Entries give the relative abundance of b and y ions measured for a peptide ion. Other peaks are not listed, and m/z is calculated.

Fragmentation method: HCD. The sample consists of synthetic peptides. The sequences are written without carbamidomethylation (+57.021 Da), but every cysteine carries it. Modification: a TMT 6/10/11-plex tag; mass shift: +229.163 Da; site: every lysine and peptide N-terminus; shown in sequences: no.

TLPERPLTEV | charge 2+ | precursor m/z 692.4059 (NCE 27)
118.086[10] y1
247.129[40] y2
331.218[420] b1
348.177[80] y3
413.753[440] b5²⁺
444.302[750] b2
518.821[100] b7²⁺
558.313[240] y5
569.345[110] b8²⁺
633.866[1000] b9²⁺
670.397[920] b4
714.414[220] y6
826.498[130] b5
940.510[460] y8
1053.594[190] y9

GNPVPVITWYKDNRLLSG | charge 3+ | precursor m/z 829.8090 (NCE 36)
287.192[172] b1
401.235[1000] b2
498.287[241] b3
545.341[69] y5
597.356[1000] b4
647.869[69] y9²⁺
659.383[862] y6
740.909[103] y10²⁺
774.410[103] y7
793.477[207] b6
847.975[69] y12²⁺
857.508[69] b11²⁺
906.561[138] b7
915.022[552] b12²⁺
946.036[517] y14²⁺
1007.609[69] b8
1044.096[207] y16²⁺
1294.732[103] y9
1480.811[138] y10
1581.859[69] y11

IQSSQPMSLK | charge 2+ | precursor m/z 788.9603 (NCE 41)
343.254[970] b1
376.276[840] y1
471.313[750] b2
489.360[270] y2
558.345[460] b3
576.392[530] y3
645.377[480] b4
707.432[130] y4
773.435[650] b5
804.485[1000] y5
870.488[50] b6
932.544[40] y6
1001.529[120] b7
1019.576[70] y7
1088.561[100] b8
1106.608[80] y8
1201.645[20] b9
1234.666[50] y9

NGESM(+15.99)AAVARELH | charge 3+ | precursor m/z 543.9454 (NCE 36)
156.077[1000] y1
269.161[140] y2
313.174[20] y5²⁺
344.213[80] b1
362.709[110] y6²⁺
398.227[120] y7²⁺
401.235[100] b2
433.746[90] y8²⁺
507.263[30] y9²⁺
530.277[470] b3
554.305[110] y4
616.816[70] b10²⁺
617.309[530] b4
625.342[480] y5
681.338[300] b11²⁺
724.410[760] y6
737.880[180] b12²⁺
764.345[220] b5
795.447[480] y7
835.382[110] b6
866.484[280] y8
906.419[80] b7

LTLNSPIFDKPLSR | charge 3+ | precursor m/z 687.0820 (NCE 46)
175.119[620] y1
262.151[140] y2
343.254[730] b1
375.235[50] y3
415.276[700] y5²⁺
444.302[1000] b2
472.288[560] y4
472.790[30] y6²⁺
546.324[40] y7²⁺
557.386[590] b3
651.393[80] y9²⁺
671.429[880] b4
694.909[40] y10²⁺
751.930[10] y11²⁺
758.461[420] b5
794.479[30] b10²⁺
829.546[480] y5
855.514[20] b6
858.996[10] y13²⁺
944.573[60] y6
968.598[40] b7
1091.641[100] y7
1115.666[10] b8
1204.725[40] y8
1230.693[50] b9
1301.778[90] y9
1388.810[30] y10
1502.853[30] y11

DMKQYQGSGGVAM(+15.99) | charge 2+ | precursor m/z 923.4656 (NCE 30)
166.053[110] y1
237.090[180] y2
336.159[20] y3
345.197[120] b1
393.180[10] y4
450.202[20] y5
476.238[30] b2
537.234[10] y6
594.255[20] y7
626.842[190] b6²⁺
655.352[120] b7²⁺
698.868[150] b8²⁺
727.379[170] b9²⁺
755.890[860] b10²⁺
805.424[1000] b11²⁺
833.496[50] b3
840.943[800] b12²⁺
961.554[80] b4
1124.617[60] b5
1252.676[70] b6
1309.698[30] b7
1396.729[30] b8
1453.751[30] b9
1501.734[10] y12
1510.772[30] b10
1609.841[30] b11
1680.878[10] b12

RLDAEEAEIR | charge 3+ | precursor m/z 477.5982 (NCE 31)
175.119[170] y1
193.639[20] b1²⁺
288.203[600] y2
307.695[800] b3²⁺
343.213[30] b4²⁺
407.735[110] b5²⁺
417.246[40] y3
472.256[250] b6²⁺
488.283[150] y4
507.775[250] b7²⁺
572.296[1000] b8²⁺
617.325[140] y5
628.838[60] b9²⁺
746.368[50] y6
814.462[10] b5
817.405[260] y7
943.505[20] b6
1014.542[20] b7
1045.516[10] y9
1143.584[30] b8

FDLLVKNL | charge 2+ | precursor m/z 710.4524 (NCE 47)
377.239[130] b1
492.266[1000] b2
587.884[20] b6²⁺
603.403[120] y3
605.350[450] b3
702.471[50] y4
718.434[300] b4
815.555[30] y5
817.502[90] b5
928.639[20] y6

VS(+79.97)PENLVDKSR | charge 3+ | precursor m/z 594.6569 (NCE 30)
175.119[110] y1
262.151[30] y2
310.208[470] y3²⁺
329.239[100] b1
367.722[60] y4²⁺
417.256[40] y5²⁺
473.798[50] y6²⁺
496.237[200] b2
530.819[190] y7²⁺
619.409[50] y3
643.867[1000] y9²⁺
722.332[60] b4
734.436[50] y4
804.426[40] b10²⁺
833.504[40] y5
836.375[50] b5
949.459[30] b6
1163.555[40] b8

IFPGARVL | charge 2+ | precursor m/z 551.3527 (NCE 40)
132.102[50] y1
231.170[230] y2
343.254[1000] b1
436.271[940] b6²⁺
490.323[880] b2
612.383[660] y6
644.397[400] b4
715.434[330] b5
759.451[810] y7

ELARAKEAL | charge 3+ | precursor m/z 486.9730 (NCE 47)
132.102[260] y1
203.139[100] y2
350.221[170] b4²⁺
359.213[1000] b1
458.793[30] y6²⁺
472.297[900] b2
494.311[140] y7²⁺
543.334[490] b3
550.853[140] y8²⁺
628.890[20] b7²⁺
689.440[100] y4
699.435[30] b4
760.477[150] y5
770.472[270] b5

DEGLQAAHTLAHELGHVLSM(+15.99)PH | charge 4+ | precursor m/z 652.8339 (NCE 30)
156.077[579] y1
253.130[263] y2
418.708[158] y7²⁺
447.219[105] y8²⁺
503.761[105] y9²⁺
526.272[211] b8²⁺
531.261[53] b3
534.941[158] b13³⁺
565.619[53] y15³⁺
568.282[53] y10²⁺
576.796[105] b9²⁺
600.281[158] y5
637.329[1000] b16³⁺
644.345[211] b4
668.857[158] b11²⁺
670.352[211] b17³⁺
672.330[105] y12²⁺
699.349[158] y6
708.046[105] b18³⁺
728.872[105] y13²⁺
737.386[158] b12²⁺
772.404[158] b5
779.396[211] y14²⁺
801.907[105] b13²⁺
843.441[105] b6
847.925[105] y15²⁺
858.449[105] b14²⁺
886.960[211] b15²⁺
914.478[105] b7

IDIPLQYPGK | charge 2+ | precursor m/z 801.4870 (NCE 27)
343.254[210] b1
376.276[70] y1
433.297[20] y2
458.281[1000] b2
516.308[40] y7²⁺
530.350[770] y3
571.365[950] b3
572.850[30] y8²⁺
668.418[50] b4
693.413[280] y4
781.502[120] b5
821.472[110] y5
909.561[200] b6
934.556[30] y6
1031.609[750] y7
1072.624[220] b7
1144.693[180] y8
1226.698[10] b9
1259.720[90] y9